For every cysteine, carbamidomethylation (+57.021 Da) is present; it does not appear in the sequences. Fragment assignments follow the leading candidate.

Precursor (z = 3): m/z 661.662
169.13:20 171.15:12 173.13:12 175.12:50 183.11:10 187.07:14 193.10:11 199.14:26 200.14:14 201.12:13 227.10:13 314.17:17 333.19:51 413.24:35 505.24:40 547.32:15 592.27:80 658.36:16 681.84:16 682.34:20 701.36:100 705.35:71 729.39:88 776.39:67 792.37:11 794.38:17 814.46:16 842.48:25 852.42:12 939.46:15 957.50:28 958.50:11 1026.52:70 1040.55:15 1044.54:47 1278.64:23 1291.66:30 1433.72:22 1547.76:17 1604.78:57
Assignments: 175.12 y1 | 333.19 y3 | 505.24 y5 | 592.27 y6 | 705.35 y7 | 776.39 y8 | 939.46 y9 | 658.36 b6 | 729.39 b7 | 842.48 b8 | 957.50 b9 | 1044.54 b10 | 1278.64 b12 | 1026.52 b10-H2O | 173.13 int LS-CO | 183.11 int LS-H2O | 201.12 int LS
Interpretation: RTELTGAIDSYALSGDGTR
Match confidence: 0.99
Could also be: n/a
Modifications: none; Calculated mass: 1981.9705 Da; Bonds covered: 11 of 18; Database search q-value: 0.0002; Protein's organism: Streptomyces rimosus; Residues whose order the peaks leave open: R1-G6, G15-D16, G17-T18

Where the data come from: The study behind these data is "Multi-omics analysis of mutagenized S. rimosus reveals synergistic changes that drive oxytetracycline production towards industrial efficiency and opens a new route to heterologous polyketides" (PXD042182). Source species: Streptomyces rimosus subsp. rimosus. Conditions of this sample: material: cells. The digest was prepared with trypsin. The experiment used Q Exactive HF as its mass spectrometer. Processing: isotope clusters collapsed and converted to charge 1; other peaks left as measured.